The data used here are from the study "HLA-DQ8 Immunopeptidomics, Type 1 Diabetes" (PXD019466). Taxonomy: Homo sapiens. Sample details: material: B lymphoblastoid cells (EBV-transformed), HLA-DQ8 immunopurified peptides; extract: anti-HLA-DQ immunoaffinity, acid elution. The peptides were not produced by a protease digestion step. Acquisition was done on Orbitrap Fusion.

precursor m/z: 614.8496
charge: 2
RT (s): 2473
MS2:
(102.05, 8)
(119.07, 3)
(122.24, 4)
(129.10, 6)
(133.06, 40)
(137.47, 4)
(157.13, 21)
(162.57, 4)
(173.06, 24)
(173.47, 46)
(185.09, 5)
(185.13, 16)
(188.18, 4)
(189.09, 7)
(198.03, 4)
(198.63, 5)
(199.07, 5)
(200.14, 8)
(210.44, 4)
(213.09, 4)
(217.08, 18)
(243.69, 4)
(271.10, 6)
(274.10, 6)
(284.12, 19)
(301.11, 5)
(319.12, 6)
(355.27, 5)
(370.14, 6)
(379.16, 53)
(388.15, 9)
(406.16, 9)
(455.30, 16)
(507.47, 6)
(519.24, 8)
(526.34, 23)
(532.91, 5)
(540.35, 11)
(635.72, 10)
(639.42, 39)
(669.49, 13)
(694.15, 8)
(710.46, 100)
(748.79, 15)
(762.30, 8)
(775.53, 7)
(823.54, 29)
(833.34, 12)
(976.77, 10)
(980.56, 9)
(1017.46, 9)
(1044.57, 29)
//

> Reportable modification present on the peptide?
None to report.

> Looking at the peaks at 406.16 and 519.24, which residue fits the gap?
The separation is 113.08, consistent with leucine or isoleucine (L/I) at residue mass 113.08.

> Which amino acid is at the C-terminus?
It is asparagine (N).

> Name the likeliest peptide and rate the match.
AIAKGVGIISEGN
Conf.: 99%

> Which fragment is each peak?
y1	133.06
y3	319.12
y4	406.16
y5	519.24
y11	1044.57
b2	185.13
b6	540.35
b8	710.46
b9	823.54
y2-NH3	173.06
y3-H2O	301.11
y4-H2O	388.15
a2	157.13
int. SE-CO	189.09
int. SE-H2O	199.07
int. AK	200.14
int. SE	217.08
int. SEG	274.10
Imm-E	102.05